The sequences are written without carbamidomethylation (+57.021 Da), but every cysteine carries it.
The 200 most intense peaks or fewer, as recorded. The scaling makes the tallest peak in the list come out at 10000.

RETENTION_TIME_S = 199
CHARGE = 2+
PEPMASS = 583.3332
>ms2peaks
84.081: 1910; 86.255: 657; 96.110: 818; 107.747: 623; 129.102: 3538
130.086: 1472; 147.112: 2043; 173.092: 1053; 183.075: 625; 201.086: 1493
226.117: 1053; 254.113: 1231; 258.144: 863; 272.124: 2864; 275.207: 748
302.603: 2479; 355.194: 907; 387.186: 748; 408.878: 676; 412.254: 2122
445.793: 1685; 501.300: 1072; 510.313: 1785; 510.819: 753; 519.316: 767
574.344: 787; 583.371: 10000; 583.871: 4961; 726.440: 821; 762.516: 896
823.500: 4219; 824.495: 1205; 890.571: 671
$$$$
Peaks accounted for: 147.11 y1, 275.21 y2, 501.30 y4, 823.50 y7, 412.25 y7++, 201.09 b2, 272.12 b3, 129.10 y1-H2O, 130.09 y1-NH3, 183.08 b2-H2O, 254.11 b3-H2O, 173.09 a2, 258.14 EK internal, 355.19 KPE internal, 84.08 Imm-K-NH3
Ranked matches:
  EAAAPPKPEKK (prob. 0.99)
Modified residues: none | Molecular formula: C52H88N14O16 | Bonds covered: 6 of 10 | Protein's organism: Aspergillus brasiliensis | Observed mass: 1164.652 Da | Order not shown by the fragments: E1-A2, P5-K7, P8-E9

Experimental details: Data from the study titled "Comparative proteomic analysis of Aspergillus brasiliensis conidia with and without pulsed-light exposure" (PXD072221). Source species: Aspergillus brasiliensis CBS 101740. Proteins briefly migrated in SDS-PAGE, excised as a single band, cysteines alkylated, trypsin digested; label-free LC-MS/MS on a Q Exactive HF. The sample: strain: CBS 101740; material: conidia; treatment: untreated control; dose: 0 J/cm2. Cleavage enzyme: trypsin. The spectra were recorded on Q Exactive HF.